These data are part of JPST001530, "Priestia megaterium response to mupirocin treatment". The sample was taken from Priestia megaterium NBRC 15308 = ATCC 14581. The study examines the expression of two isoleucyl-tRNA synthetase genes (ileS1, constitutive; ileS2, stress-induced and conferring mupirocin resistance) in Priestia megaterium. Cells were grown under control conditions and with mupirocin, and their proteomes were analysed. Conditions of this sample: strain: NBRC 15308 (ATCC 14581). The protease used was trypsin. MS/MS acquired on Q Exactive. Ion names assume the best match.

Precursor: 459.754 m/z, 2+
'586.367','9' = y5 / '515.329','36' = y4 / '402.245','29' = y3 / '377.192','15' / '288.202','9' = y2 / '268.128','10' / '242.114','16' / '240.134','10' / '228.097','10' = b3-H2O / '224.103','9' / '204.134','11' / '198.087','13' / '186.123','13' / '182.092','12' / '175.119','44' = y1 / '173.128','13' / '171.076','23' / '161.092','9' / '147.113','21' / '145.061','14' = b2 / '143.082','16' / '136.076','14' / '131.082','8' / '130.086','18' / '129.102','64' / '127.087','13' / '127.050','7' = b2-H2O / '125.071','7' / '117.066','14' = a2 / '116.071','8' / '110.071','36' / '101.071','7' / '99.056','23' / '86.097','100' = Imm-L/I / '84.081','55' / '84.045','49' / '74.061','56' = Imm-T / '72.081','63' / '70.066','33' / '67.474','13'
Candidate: GSTSAINIR - 0.99
Modified residues: none; Formula: C37H67N13O14; Intensity explained: 35%; Cleavages seen: 6 of 8; From protein: Bacterial extracellular solute-binding s, 3 family protein (BG04_2602, A0A0B6AJ34); Species: Priestia megaterium; Observed mass: 917.493 Da; Order not fixed by the main ion series: G1-S2, T3-S4